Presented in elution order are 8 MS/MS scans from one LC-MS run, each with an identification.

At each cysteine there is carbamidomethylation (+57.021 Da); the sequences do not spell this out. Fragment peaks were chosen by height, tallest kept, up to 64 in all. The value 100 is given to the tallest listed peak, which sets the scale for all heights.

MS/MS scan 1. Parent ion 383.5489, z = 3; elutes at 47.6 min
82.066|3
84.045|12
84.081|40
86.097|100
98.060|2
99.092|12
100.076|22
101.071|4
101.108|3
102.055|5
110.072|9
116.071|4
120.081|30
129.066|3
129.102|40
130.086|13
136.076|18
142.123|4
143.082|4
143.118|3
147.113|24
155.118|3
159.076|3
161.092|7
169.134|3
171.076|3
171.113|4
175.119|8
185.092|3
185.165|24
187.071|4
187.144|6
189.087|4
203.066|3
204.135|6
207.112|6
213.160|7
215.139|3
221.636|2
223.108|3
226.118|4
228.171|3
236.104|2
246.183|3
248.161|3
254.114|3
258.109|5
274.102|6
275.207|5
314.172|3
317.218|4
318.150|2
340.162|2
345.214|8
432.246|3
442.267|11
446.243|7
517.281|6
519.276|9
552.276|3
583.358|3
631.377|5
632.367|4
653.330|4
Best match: KVM[+15.9949]AALSN[+0.9840]AVK
Match probability: 0.99
Next best: nothing close
Error: -1.9 ppm
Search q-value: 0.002
Protein match: Hemoglobin alpha, subunit D (HBAD, A0A674HCY7)
Residues the ladder does not order: K1-V2, M3-A4
Fragment assignments:
82.066|3 "unknown"
84.045|12 "unknown"
84.081|40 "K-NH3 immonium"
86.097|100 "L/I immonium"
98.060|2 "unknown"
99.092|12 "unknown"
100.076|22 "unknown"
101.071|4 "unknown"
101.108|3 "a1+"
102.055|5 "unknown"
110.072|9 "unknown"
116.071|4 "unknown"
120.081|30 "unknown"
129.066|3 "unknown"
129.102|40 "y1-H2O+"
130.086|13 "y1-NH3+"
136.076|18 "unknown"
142.123|4 "unknown"
143.082|4 "unknown"
143.118|3 "unknown"
147.113|24 "y1+"
155.118|3 "unknown"
159.076|3 "unknown"
161.092|7 "unknown"
169.134|3 "unknown"
171.076|3 "unknown"
171.113|4 "unknown"
175.119|8 "unknown"
185.092|3 "unknown"
185.165|24 "unknown"
187.071|4 "unknown"
187.144|6 "unknown"
189.087|4 "unknown"
203.066|3 "unknown"
204.135|6 "unknown"
207.112|6 "unknown"
213.160|7 "unknown"
215.139|3 "unknown"
221.636|2 "unknown"
223.108|3 "unknown"
226.118|4 "unknown"
228.171|3 "b2+"
236.104|2 "unknown"
246.183|3 "y2+"
248.161|3 "unknown"
254.114|3 "unknown"
258.109|5 "unknown"
274.102|6 "int(SN[+0.9840]A)"
275.207|5 "unknown"
314.172|3 "unknown"
317.218|4 "y3+"
318.150|2 "int(VM[+15.9949]A)"
340.162|2 "unknown"
345.214|8 "unknown"
432.246|3 "y4+"
442.267|11 "unknown"
446.243|7 "b4+"
517.281|6 "b5+"
519.276|9 "y5+"
552.276|3 "unknown"
583.358|3 "unknown"
631.377|5 "unknown"
632.367|4 "y6+"
653.330|4 "unknown"

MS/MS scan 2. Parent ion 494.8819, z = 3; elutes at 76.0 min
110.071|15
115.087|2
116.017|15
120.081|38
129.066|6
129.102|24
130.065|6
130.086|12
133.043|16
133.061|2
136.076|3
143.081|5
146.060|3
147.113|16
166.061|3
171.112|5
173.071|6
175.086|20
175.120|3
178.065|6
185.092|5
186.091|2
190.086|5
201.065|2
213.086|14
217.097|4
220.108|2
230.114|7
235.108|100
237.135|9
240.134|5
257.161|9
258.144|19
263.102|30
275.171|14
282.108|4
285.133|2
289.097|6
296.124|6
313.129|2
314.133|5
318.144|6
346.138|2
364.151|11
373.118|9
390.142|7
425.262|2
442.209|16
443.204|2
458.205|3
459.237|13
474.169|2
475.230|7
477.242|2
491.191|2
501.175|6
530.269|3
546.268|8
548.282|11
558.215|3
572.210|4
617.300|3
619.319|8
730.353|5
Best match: DFTPDCQAAW[+15.9949]QK
Match probability: 0.90
Next best: nothing close
Error: -0.4 ppm
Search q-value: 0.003
Residues the ladder does not order: D1-F2, P4-Q7
Fragment assignments:
110.071|15 "unknown"
115.087|2 "int(AA-CO)"
116.017|15 "unknown"
120.081|38 "F immonium"
129.066|6 "unknown"
129.102|24 "y1-H2O+"
130.065|6 "unknown"
130.086|12 "y1-NH3+"
133.043|16 "C(cam) immonium"
133.061|2 "unknown"
136.076|3 "unknown"
143.081|5 "int(AA)"
146.060|3 "unknown"
147.113|16 "y1+"
166.061|3 "unknown"
171.112|5 "unknown"
173.071|6 "unknown"
175.086|20 "unknown"
175.120|3 "unknown"
178.065|6 "unknown"
185.092|5 "int(PD-CO)"
186.091|2 "unknown"
190.086|5 "unknown"
201.065|2 "unknown"
213.086|14 "int(PD)"
217.097|4 "unknown"
220.108|2 "unknown"
230.114|7 "unknown"
235.108|100 "a2+"
237.135|9 "unknown"
240.134|5 "unknown"
257.161|9 "y2-H2O+"
258.144|19 "y2-NH3+"
263.102|30 "b2+"
275.171|14 "y2+"
282.108|4 "unknown"
285.133|2 "unknown"
289.097|6 "int(CQ)"
296.124|6 "int(TPD-H2O)"
313.129|2 "unknown"
314.133|5 "int(TPD)"
318.144|6 "unknown"
346.138|2 "b3-H2O+"
364.151|11 "b3+"
373.118|9 "int(PDC)"
390.142|7 "unknown"
425.262|2 "unknown"
442.209|16 "unknown"
443.204|2 "unknown"
458.205|3 "unknown"
459.237|13 "y3-H2O+"
474.169|2 "unknown"
475.230|7 "unknown"
477.242|2 "y3+"
491.191|2 "unknown"
501.175|6 "int(PDCQ)"
530.269|3 "y4-H2O+"
546.268|8 "unknown"
548.282|11 "y4+"
558.215|3 "b5-H2O+"
572.210|4 "int(PDCQA)"
617.300|3 "unknown"
619.319|8 "y5+"
730.353|5 "y6-NH3+"

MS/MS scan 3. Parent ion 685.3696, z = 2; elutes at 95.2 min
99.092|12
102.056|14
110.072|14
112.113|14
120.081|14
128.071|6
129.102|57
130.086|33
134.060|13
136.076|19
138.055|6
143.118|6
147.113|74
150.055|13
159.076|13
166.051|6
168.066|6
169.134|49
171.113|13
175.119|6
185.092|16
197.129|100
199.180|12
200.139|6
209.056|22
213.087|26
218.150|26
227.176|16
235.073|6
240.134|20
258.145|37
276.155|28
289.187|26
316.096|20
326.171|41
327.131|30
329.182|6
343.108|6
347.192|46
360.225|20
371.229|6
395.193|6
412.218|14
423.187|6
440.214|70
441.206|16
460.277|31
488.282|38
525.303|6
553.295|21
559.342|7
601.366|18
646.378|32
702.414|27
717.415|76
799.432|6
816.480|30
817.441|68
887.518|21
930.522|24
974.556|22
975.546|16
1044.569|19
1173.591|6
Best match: [+26.0157]-LGENLDTLGAAAAK
Match probability: 0.90
Next best: nothing close
Error: -0.2 ppm
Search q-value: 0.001
Residues the ladder does not order: L1-G2, G9-A10
Fragment assignments:
99.092|12 "unknown"
102.056|14 "E immonium"
110.072|14 "unknown"
112.113|14 "a1+"
120.081|14 "unknown"
128.071|6 "unknown"
129.102|57 "y1-H2O+"
130.086|33 "y1-NH3+"
134.060|13 "unknown"
136.076|19 "unknown"
138.055|6 "unknown"
143.118|6 "int(LG-CO)"
147.113|74 "y1+"
150.055|13 "unknown"
159.076|13 "unknown"
166.051|6 "unknown"
168.066|6 "unknown"
169.134|49 "a2+"
171.113|13 "int(LG)"
175.119|6 "unknown"
185.092|16 "unknown"
197.129|100 "b2+"
199.180|12 "unknown"
200.139|6 "y2-H2O+"
209.056|22 "unknown"
213.087|26 "unknown"
218.150|26 "y2+"
227.176|16 "unknown"
235.073|6 "unknown"
240.134|20 "unknown"
258.145|37 "unknown"
276.155|28 "unknown"
289.187|26 "y3+"
316.096|20 "unknown"
326.171|41 "b3+"
327.131|30 "unknown"
329.182|6 "unknown"
343.108|6 "unknown"
347.192|46 "unknown"
360.225|20 "y4+"
371.229|6 "unknown"
395.193|6 "unknown"
412.218|14 "a4+"
423.187|6 "b4-NH3+"
440.214|70 "b4+"
441.206|16 "unknown"
460.277|31 "unknown"
488.282|38 "y6+"
525.303|6 "a5+"
553.295|21 "b5+"
559.342|7 "unknown"
601.366|18 "y7+"
646.378|32 "unknown"
702.414|27 "y8+"
717.415|76 "unknown"
799.432|6 "y9-H2O+"
816.480|30 "unknown"
817.441|68 "y9+"
887.518|21 "unknown"
930.522|24 "y10+"
974.556|22 "unknown"
975.546|16 "unknown"
1044.569|19 "y11+"
1173.591|6 "unknown"

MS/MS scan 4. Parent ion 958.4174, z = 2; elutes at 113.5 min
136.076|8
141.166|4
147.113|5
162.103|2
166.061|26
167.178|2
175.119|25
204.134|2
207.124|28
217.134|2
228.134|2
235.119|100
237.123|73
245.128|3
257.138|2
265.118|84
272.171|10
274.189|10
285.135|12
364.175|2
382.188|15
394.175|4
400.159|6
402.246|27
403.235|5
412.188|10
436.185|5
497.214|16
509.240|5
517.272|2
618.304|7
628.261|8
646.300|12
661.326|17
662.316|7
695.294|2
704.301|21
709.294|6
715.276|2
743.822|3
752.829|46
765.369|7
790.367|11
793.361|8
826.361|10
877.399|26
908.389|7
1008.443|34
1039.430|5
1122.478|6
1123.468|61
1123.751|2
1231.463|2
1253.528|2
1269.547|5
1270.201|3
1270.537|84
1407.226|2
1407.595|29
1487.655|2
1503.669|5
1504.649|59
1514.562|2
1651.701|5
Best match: TYFPHFDMSQ[+0.9840]GSDQVR
Match probability: 0.99
Next best: nothing close
Error: -0.2 ppm
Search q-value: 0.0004
Protein match: Hemoglobin alpha, subunit D (HBAD, A0A674HCY7)
Residues the ladder does not order: T1-Y2, G11-S12
Fragment assignments:
136.076|8 "Y immonium"
141.166|4 "unknown"
147.113|5 "unknown"
162.103|2 "unknown"
166.061|26 "unknown"
167.178|2 "unknown"
175.119|25 "y1+"
204.134|2 "unknown"
207.124|28 "int(PH-CO)"
217.134|2 "int(FP-CO)"
228.134|2 "int(QV)"
235.119|100 "int(PH)"
237.123|73 "a2+"
245.128|3 "int(FP)"
257.138|2 "int(HF-CO)"
265.118|84 "b2+"
272.171|10 "unknown"
274.189|10 "y2+"
285.135|12 "int(HF)"
364.175|2 "unknown"
382.188|15 "int(FPH)"
394.175|4 "b3-H2O+"
400.159|6 "int(HFD)"
402.246|27 "y3+"
403.235|5 "unknown"
412.188|10 "b3+"
436.185|5 "unknown"
497.214|16 "int(PHFD)"
509.240|5 "b4+"
517.272|2 "y4+"
618.304|7 "a5+"
628.261|8 "b10++"
646.300|12 "b5+"
661.326|17 "y6+"
662.316|7 "unknown"
695.294|2 "y12-H2O++"
704.301|21 "y12++"
709.294|6 "unknown"
715.276|2 "unknown"
743.822|3 "y13-H2O++"
752.829|46 "y13++"
765.369|7 "a6+"
790.367|11 "y7+"
793.361|8 "b6+"
826.361|10 "y14++"
877.399|26 "y8+"
908.389|7 "b7+"
1008.443|34 "y9+"
1039.430|5 "b8+"
1122.478|6 "unknown"
1123.468|61 "y10+"
1123.751|2 "unknown"
1231.463|2 "unknown"
1253.528|2 "unknown"
1269.547|5 "unknown"
1270.201|3 "unknown"
1270.537|84 "y11+"
1407.226|2 "unknown"
1407.595|29 "y12+"
1487.655|2 "unknown"
1503.669|5 "unknown"
1504.649|59 "y13+"
1514.562|2 "unknown"
1651.701|5 "y14+"

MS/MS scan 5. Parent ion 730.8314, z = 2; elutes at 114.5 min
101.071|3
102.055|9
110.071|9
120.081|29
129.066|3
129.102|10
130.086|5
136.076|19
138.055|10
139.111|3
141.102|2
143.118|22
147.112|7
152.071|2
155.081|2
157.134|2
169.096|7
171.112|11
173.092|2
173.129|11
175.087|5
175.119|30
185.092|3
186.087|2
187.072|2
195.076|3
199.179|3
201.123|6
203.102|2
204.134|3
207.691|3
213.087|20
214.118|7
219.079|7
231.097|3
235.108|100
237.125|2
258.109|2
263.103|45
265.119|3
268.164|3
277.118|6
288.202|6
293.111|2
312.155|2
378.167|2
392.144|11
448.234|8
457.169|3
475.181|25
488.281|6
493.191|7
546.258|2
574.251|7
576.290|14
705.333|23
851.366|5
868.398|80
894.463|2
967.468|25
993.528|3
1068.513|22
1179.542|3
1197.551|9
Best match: DFETVYEQCLR at M+1
Match probability: 0.99
Next best: nothing close
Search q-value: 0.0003
Protein match: Low molecular weight phosphotyrosine protein phosphatase (ACP1, A0A674H2C2)
Residues the ladder does not order: D1-F2
Fragment assignments:
101.071|3 "Q immonium"
102.055|9 "E immonium"
110.071|9 "unknown"
120.081|29 "F immonium"
129.066|3 "unknown"
129.102|10 "unknown"
130.086|5 "unknown"
136.076|19 "Y immonium"
138.055|10 "unknown"
139.111|3 "unknown"
141.102|2 "unknown"
143.118|22 "unknown"
147.112|7 "unknown"
152.071|2 "unknown"
155.081|2 "unknown"
157.134|2 "unknown"
169.096|7 "unknown"
171.112|11 "unknown"
173.092|2 "unknown"
173.129|11 "int(TV-CO)"
175.087|5 "unknown"
175.119|30 "y1+"
185.092|3 "unknown"
186.087|2 "unknown"
187.072|2 "unknown"
195.076|3 "unknown"
199.179|3 "unknown"
201.123|6 "int(TV)"
203.102|2 "int(ET-CO)"
204.134|3 "unknown"
207.691|3 "unknown"
213.087|20 "int(ET-H2O)"
214.118|7 "unknown"
219.079|7 "unknown"
231.097|3 "int(ET)"
235.108|100 "a2+"
237.125|2 "unknown"
258.109|2 "int(EQ)"
263.103|45 "b2+"
265.119|3 "int(YE-CO)"
268.164|3 "unknown"
277.118|6 "int(FE)"
288.202|6 "y2+"
293.111|2 "int(YE)"
312.155|2 "unknown"
378.167|2 "int(FET)"
392.144|11 "b3+"
448.234|8 "y3+"
457.169|3 "unknown"
475.181|25 "b4-H2O+"
488.281|6 "unknown"
493.191|7 "b4+"
546.258|2 "unknown"
574.251|7 "b5-H2O+"
576.290|14 "y4+"
705.333|23 "y5+"
851.366|5 "y6-NH3+"
868.398|80 "y6+"
894.463|2 "unknown"
967.468|25 "y7+"
993.528|3 "unknown"
1068.513|22 "y8+"
1179.542|3 "y9-H2O+"
1197.551|9 "y9+"

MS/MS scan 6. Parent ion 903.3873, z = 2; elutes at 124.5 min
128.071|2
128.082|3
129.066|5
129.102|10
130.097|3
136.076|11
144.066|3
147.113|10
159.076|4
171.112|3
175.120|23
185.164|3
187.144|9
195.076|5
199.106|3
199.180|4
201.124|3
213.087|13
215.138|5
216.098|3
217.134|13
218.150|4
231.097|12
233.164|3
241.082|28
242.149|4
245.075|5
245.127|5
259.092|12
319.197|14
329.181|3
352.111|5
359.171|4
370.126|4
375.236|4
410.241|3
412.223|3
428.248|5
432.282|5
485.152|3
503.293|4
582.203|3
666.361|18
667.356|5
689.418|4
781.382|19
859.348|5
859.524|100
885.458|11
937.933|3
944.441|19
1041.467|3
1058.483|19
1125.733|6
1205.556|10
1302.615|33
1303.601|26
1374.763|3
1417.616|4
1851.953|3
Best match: EEEDPFNYDYQSLR at M+1
Match probability: 0.99
Next best: nothing close
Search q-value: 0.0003
Protein match: FXYD domain-containing ion transport regulator (FXYD6, A0A674GC64)
Residues the ladder does not order: S12-L13
Fragment assignments:
128.071|2 "unknown"
128.082|3 "unknown"
129.066|5 "unknown"
129.102|10 "unknown"
130.097|3 "unknown"
136.076|11 "Y immonium"
144.066|3 "unknown"
147.113|10 "unknown"
159.076|4 "unknown"
171.112|3 "unknown"
175.120|23 "y1+"
185.164|3 "unknown"
187.144|9 "unknown"
195.076|5 "unknown"
199.106|3 "unknown"
199.180|4 "unknown"
201.124|3 "int(SL)"
213.087|13 "int(DP)"
215.138|5 "unknown"
216.098|3 "int(QS)"
217.134|13 "int(PF-CO)"
218.150|4 "unknown"
231.097|12 "a2+"
233.164|3 "unknown"
241.082|28 "b2-H2O+"
242.149|4 "unknown"
245.075|5 "int(ED)"
245.127|5 "int(PF)"
259.092|12 "b2+"
319.197|14 "unknown"
329.181|3 "int(QSL)"
352.111|5 "unknown"
359.171|4 "int(PFN)"
370.126|4 "b3-H2O+"
375.236|4 "y3+"
410.241|3 "unknown"
412.223|3 "unknown"
428.248|5 "unknown"
432.282|5 "unknown"
485.152|3 "b4-H2O+"
503.293|4 "y4+"
582.203|3 "b5-H2O+"
666.361|18 "y5+"
667.356|5 "unknown"
689.418|4 "unknown"
781.382|19 "y6+"
859.348|5 "unknown"
859.524|100 "unknown"
885.458|11 "unknown"
937.933|3 "unknown"
944.441|19 "y7+"
1041.467|3 "y8-NH3+"
1058.483|19 "y8+"
1125.733|6 "unknown"
1205.556|10 "y9+"
1302.615|33 "y10+"
1303.601|26 "unknown"
1374.763|3 "unknown"
1417.616|4 "y11+"
1851.953|3 "unknown"

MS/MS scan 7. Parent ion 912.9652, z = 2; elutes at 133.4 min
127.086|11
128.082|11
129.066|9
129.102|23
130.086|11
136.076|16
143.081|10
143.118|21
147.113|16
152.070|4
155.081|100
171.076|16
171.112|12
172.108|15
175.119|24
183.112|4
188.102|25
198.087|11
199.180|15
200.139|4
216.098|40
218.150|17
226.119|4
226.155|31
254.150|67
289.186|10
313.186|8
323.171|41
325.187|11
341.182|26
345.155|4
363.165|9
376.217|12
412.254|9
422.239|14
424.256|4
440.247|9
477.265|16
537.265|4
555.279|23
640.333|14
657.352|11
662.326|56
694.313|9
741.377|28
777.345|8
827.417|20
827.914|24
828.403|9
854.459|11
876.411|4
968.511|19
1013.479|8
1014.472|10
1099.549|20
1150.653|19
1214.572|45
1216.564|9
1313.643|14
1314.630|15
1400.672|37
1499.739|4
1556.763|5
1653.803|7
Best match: AVPGVSVDMNITYTSAAK at M+1
Match probability: 0.99
Next best: nothing close
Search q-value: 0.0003
Residues the ladder does not order: A1-V2
Fragment assignments:
127.086|11 "unknown"
128.082|11 "unknown"
129.066|9 "unknown"
129.102|23 "y1-H2O+"
130.086|11 "y1-NH3+"
136.076|16 "Y immonium"
143.081|10 "unknown"
143.118|21 "a2+"
147.113|16 "y1+"
152.070|4 "unknown"
155.081|100 "unknown"
171.076|16 "unknown"
171.112|12 "b2+"
172.108|15 "unknown"
175.119|24 "unknown"
183.112|4 "unknown"
188.102|25 "unknown"
198.087|11 "unknown"
199.180|15 "unknown"
200.139|4 "y2-H2O+"
216.098|40 "unknown"
218.150|17 "y2+"
226.119|4 "unknown"
226.155|31 "unknown"
254.150|67 "int(VPG)"
289.186|10 "y3+"
313.186|8 "unknown"
323.171|41 "unknown"
325.187|11 "b4+"
341.182|26 "int(PGVS)"
345.155|4 "unknown"
363.165|9 "unknown"
376.217|12 "y4+"
412.254|9 "unknown"
422.239|14 "unknown"
424.256|4 "b5+"
440.247|9 "int(PGVSV)"
477.265|16 "y5+"
537.265|4 "unknown"
555.279|23 "int(PGVSVD)"
640.333|14 "y6+"
657.352|11 "unknown"
662.326|56 "unknown"
694.313|9 "unknown"
741.377|28 "y7+"
777.345|8 "unknown"
827.417|20 "y16++"
827.914|24 "y16++ 13C"
828.403|9 "unknown"
854.459|11 "y8+"
876.411|4 "unknown"
968.511|19 "y9+"
1013.479|8 "unknown"
1014.472|10 "unknown"
1099.549|20 "y10+"
1150.653|19 "unknown"
1214.572|45 "y11+"
1216.564|9 "unknown"
1313.643|14 "y12+"
1314.630|15 "unknown"
1400.672|37 "y13+"
1499.739|4 "y14+"
1556.763|5 "y15+"
1653.803|7 "y16+"

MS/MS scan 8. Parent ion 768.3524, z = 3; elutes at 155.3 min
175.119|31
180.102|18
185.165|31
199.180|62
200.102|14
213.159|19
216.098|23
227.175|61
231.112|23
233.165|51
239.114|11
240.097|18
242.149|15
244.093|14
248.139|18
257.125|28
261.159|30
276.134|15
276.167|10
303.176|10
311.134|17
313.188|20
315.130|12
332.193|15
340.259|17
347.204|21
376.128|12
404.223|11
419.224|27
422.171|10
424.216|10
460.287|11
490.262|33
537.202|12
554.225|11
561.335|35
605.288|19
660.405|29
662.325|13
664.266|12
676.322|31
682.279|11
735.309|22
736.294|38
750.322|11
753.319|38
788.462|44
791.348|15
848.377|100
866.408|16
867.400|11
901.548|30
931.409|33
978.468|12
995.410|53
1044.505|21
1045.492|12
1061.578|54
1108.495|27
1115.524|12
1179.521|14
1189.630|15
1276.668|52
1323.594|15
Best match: QFYDQALQQALM[+15.9949]GDADASNAK at M+2
Match probability: 0.85
Next best: QFYDQALQ[+0.9840]QALM[+15.9949]GDADASNAK at M+1 0.10; QFYDQALQQ[+0.9840]ALM[+15.9949]GDADASNAK at M+1 0.05
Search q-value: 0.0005
Protein match: CD81 molecule (CD81, H0ZG52)
Residues the ladder does not order: Q1-F2, Y3-D4, N19-K21
Fragment assignments (top candidate):
175.119|31 "unknown"
180.102|18 "unknown"
185.165|31 "unknown"
199.180|62 "unknown"
200.102|14 "unknown"
213.159|19 "unknown"
216.098|23 "unknown"
227.175|61 "unknown"
231.112|23 "unknown"
233.165|51 "unknown"
239.114|11 "unknown"
240.097|18 "unknown"
242.149|15 "unknown"
244.093|14 "int(GDA)"
248.139|18 "a2+"
257.125|28 "unknown"
261.159|30 "unknown"
276.134|15 "b2+"
276.167|10 "unknown"
303.176|10 "unknown"
311.134|17 "unknown"
313.188|20 "int(QAL)"
315.130|12 "int(DQA)"
332.193|15 "y3+"
340.259|17 "unknown"
347.204|21 "unknown"
376.128|12 "unknown"
404.223|11 "unknown"
419.224|27 "y4+"
422.171|10 "b3-NH3+"
424.216|10 "unknown"
460.287|11 "unknown"
490.262|33 "y5+"
537.202|12 "b4-NH3+"
554.225|11 "b4+"
561.335|35 "unknown"
605.288|19 "y6+"
660.405|29 "unknown"
662.325|13 "unknown"
664.266|12 "b5-H2O+"
676.322|31 "y7+"
682.279|11 "b5+"
735.309|22 "b6-H2O+"
736.294|38 "b6-NH3+"
750.322|11 "unknown"
753.319|38 "b6+"
788.462|44 "unknown"
791.348|15 "y8+"
848.377|100 "y9+"
866.408|16 "b7+"
867.400|11 "unknown"
901.548|30 "unknown"
931.409|33 "y10-CH4SO+"
978.468|12 "unknown"
995.410|53 "y10+"
1044.505|21 "unknown"
1045.492|12 "unknown"
1061.578|54 "unknown"
1108.495|27 "y11+"
1115.524|12 "unknown"
1179.521|14 "y12+"
1189.630|15 "unknown"
1276.668|52 "unknown"
1323.594|15 "unknown"

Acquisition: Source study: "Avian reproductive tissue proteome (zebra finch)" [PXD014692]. The biological source of the sample is Taeniopygia guttata. The sample: run type: fraction series; extract: RIPA buffer protein extract, SDS-PAGE in-gel tryptic digest. Proteins were cut into peptides with trypsin. The spectra come from Q Exactive, and fragmentation was by HCD.